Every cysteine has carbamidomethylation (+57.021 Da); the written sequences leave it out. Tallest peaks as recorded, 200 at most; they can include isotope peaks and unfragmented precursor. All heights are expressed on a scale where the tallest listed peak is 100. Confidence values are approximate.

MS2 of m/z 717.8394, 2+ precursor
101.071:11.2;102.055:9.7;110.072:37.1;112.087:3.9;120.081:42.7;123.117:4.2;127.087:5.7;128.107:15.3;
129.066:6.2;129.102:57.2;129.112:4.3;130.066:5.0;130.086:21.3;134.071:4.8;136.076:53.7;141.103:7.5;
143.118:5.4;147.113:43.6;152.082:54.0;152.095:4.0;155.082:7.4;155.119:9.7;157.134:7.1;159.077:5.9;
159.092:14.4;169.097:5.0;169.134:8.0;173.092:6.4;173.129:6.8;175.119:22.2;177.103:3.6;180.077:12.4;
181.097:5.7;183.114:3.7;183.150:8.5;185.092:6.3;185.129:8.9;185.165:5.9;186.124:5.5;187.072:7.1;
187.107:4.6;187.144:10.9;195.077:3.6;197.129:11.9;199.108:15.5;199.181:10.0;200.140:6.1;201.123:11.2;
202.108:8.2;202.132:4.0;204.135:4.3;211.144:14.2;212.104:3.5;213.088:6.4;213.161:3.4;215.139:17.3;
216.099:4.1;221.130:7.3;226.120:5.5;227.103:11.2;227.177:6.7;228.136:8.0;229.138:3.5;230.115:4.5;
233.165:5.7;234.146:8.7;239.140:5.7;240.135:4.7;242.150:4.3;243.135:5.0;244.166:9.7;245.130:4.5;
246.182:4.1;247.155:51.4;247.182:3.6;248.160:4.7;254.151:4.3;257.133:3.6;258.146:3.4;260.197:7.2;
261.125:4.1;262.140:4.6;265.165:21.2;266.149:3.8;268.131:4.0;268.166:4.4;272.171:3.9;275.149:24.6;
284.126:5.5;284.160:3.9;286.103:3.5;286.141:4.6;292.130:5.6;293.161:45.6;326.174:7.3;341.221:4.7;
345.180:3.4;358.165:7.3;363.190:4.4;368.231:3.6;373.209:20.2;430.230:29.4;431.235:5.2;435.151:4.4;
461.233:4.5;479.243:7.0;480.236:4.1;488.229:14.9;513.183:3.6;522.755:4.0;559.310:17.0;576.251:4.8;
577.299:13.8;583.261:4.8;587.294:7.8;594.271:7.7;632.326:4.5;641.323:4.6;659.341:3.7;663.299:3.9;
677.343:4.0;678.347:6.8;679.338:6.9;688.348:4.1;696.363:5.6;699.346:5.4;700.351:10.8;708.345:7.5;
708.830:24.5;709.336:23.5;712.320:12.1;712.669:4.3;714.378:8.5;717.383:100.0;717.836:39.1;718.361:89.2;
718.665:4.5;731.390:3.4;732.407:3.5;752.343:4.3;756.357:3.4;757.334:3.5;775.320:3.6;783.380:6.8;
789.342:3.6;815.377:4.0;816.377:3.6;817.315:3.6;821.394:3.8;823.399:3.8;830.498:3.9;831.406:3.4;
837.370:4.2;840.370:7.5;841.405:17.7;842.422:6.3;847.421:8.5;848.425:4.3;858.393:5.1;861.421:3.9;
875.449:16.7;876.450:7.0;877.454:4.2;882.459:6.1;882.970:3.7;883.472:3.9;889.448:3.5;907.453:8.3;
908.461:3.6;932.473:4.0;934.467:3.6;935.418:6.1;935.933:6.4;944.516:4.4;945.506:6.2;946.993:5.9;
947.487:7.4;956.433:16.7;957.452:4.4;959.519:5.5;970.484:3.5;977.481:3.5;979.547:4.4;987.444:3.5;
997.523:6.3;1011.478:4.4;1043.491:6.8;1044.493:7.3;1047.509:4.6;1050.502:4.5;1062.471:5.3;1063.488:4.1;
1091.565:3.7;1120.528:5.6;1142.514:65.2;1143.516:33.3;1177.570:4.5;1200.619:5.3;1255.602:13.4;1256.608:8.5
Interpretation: (ac)-HLWDYTFGPEK (85%)
PTMs: acetylation on the N-terminus | Chemical formula: C69H91N15O19 | Calculated mass: 1433.6616 Da | Error: +1.9 ppm | Backbone bonds with an ion: 9 of 10 | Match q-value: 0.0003 | Order not shown by the fragments: P9-E10
Matched peaks: y1 147.113, y3 373.209, y4 430.230, y5 577.299, y6 678.347, y7 841.405, y8 956.433, y9 1142.514, y10 1255.602, b1 180.077, b2 293.161, b3 479.243, b4 594.271, b5 757.334, b8 1062.471, y1-18 129.102, y1-17 130.086, y2-18 258.146, y7-18 823.399, b2-18 275.149, b3-18 461.233, b4-18 576.251, b6-18 840.370, b7-18 987.444, a1 152.082, a2 265.165, prec-18(2+) 708.830, prec(2+) 717.836, int. GP-28 127.087, int. GP 155.082, int. PE-28 199.108, int. PE 227.103, int. GPE 284.126, imm E 102.055, imm H 110.072, imm F 120.081, imm Y 136.076, imm W 159.092, y4 iso1 431.235, prec-18(2+) iso1 709.336, y9 iso1 1143.516, y10 iso1 1256.608

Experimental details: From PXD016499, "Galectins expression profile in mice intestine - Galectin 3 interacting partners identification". Sample origin: Mus musculus. Sample conditions: strain: C57BL/6; material: jejunum enterocytes. The proteins had been digested by trypsin. Fragmentation technique: HCD.